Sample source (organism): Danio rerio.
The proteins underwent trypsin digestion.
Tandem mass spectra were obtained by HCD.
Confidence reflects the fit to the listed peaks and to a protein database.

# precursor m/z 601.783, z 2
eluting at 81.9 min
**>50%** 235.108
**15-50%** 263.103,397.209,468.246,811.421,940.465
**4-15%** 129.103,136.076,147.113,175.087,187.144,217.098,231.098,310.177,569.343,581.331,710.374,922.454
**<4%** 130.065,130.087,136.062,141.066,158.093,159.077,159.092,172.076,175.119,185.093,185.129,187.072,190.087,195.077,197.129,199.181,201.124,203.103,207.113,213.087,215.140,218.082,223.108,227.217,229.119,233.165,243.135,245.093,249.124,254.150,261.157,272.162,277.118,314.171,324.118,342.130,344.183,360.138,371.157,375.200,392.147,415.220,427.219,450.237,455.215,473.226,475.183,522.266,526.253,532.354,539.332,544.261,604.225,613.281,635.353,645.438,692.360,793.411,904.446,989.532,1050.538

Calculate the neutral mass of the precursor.
1201.551 Da, i.e. (m/z − 1.00728) × 2.

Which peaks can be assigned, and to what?
129.103 [y1-H2O], 130.087 [y1-NH3], 136.076 [imm. Y], 141.066 [int AS-H2O], 147.113 [y1], 159.077 [int AS], 185.129 [int IA], 203.103 [int ET-CO], 213.087 [int ET-H2O], 215.140 [int EI-CO], 231.098 [int ET], 235.108 [a2], 243.135 [int EI], 245.093 [b2-H2O], 249.124 [int FE-CO], 254.150 [int IAS-H2O], 263.103 [b2], 272.162 [int IAS], 277.118 [int FE], 310.177 [y2], 314.171 [int EIA], 342.130 [int ETE-H2O], 344.183 [int TEI], 360.138 [int ETE], 392.147 [b3], 397.209 [y3], 415.220 [int TEIA], 450.237 [y4-H2O], 468.246 [y4], 473.226 [int ETEI], 475.183 [b4-H2O], 581.331 [y5], 604.225 [b5-H2O], 692.360 [y6-H2O], 710.374 [y6], 793.411 [y7-H2O], 811.421 [y7], 922.454 [y8-H2O], 940.465 [y8]

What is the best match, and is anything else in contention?
DFETEIASYK (firm)

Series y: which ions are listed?
y1, y2, y3, y4, y5, y6, y7 and y8.

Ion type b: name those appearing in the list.
b2 and b3.

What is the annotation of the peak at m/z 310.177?
The ion y2 gives the peak at m/z 310.177; it corresponds to the last 2 residues (YK), charge 1+.

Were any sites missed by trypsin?
No site was missed.